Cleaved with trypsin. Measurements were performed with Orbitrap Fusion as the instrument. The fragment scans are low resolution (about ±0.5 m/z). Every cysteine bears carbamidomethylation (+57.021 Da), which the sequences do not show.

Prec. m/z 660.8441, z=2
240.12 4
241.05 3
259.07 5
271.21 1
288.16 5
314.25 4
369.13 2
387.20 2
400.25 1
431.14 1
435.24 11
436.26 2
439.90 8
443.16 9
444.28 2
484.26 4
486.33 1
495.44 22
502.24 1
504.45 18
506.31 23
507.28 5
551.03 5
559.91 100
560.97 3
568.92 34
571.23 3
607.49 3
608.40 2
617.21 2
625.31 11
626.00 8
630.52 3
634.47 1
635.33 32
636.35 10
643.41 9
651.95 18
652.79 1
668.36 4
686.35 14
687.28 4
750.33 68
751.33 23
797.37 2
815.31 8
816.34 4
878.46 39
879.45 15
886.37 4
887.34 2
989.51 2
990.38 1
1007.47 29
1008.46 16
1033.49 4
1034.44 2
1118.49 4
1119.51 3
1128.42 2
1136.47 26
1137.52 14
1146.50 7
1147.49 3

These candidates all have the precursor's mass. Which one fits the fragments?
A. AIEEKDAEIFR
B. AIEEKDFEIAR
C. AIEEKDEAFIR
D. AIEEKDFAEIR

AIEEKDEAFIR, candidate C. b and y ions that find a matching peak: 16 for A, 14 for B, 20 for C and 16 for D.

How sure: 99%
Peaks accounted for: 559.91 -> y9-H2O++; 750.33 -> y6; 878.46 -> y7; 568.92 -> y9++; 635.33 -> y5; 1007.47 -> y8; 1136.47 -> y9; 506.31 -> y4; 751.33 -> y6 13C; 495.44 -> y8-H2O++; 504.45 -> y8++; 651.95 -> precursor-H2O++; 1008.46 -> y8 13C; 879.45 -> y7 13C; 686.35 -> b6; 1137.52 -> y9 13C; 435.24 -> y3; 625.31 -> y10++; 636.35 -> y5 13C; 443.16 -> b4; 815.31 -> b7; 439.90 -> y7++; 1146.50 -> b10; 507.28 -> y4 13C; 288.16 -> y2; 687.28 -> b6 13C; 314.25 -> b3; 1033.49 -> b9; 886.37 -> b8; 816.34 -> b7 13C; 668.36 -> b6-H2O; 571.23 -> b5; 1147.49 -> b10 13C; 989.51 -> y8-H2O; 444.28 -> b4 13C; 1034.44 -> b9 13C; 617.21 -> y5-H2O; 887.34 -> b8 13C; 797.37 -> b7-H2O; 436.26 -> y3 13C